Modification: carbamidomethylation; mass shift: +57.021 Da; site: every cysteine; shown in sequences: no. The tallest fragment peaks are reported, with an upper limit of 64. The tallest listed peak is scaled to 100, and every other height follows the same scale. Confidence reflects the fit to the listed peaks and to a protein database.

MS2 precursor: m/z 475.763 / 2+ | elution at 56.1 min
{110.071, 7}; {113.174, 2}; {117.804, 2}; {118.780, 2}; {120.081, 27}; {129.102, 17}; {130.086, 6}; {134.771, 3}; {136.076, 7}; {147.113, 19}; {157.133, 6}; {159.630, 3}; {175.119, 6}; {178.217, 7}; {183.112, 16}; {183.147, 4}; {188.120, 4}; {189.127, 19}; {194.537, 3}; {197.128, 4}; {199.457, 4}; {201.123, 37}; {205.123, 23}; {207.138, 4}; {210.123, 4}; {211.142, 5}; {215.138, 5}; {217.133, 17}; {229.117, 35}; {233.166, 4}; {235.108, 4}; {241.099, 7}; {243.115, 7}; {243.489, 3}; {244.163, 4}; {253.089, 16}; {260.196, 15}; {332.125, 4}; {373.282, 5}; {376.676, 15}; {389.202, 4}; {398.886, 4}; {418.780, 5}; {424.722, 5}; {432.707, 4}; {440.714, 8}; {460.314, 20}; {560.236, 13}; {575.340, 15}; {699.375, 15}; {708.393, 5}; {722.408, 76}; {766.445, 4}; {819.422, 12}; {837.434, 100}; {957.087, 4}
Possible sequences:
1. LDFDSLLK, confident
Modifications: none; Elemental formula: C44H71N9O14; Calculated mass: 949.5120 Da; Bonds covered: 7 of 7; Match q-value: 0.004; Peptide ends: one end was not made by the enzyme; Order taken from the database: none
Peak assignments: 147.113 y1, 260.196 y2, 373.282 y3, 460.314 y4, 575.340 y5, 722.408 y6, 837.434 y7, 229.117 b2, 129.102 y1-H2O, 130.086 y1-NH3, 819.422 y7-H2O, 560.236 b5-H2O, 201.123 a2, 120.081 F immonium

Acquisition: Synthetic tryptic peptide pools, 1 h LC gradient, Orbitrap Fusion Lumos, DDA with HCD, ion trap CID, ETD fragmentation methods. Note that fragmentation was by HCD. The sample consists of synthetic peptides.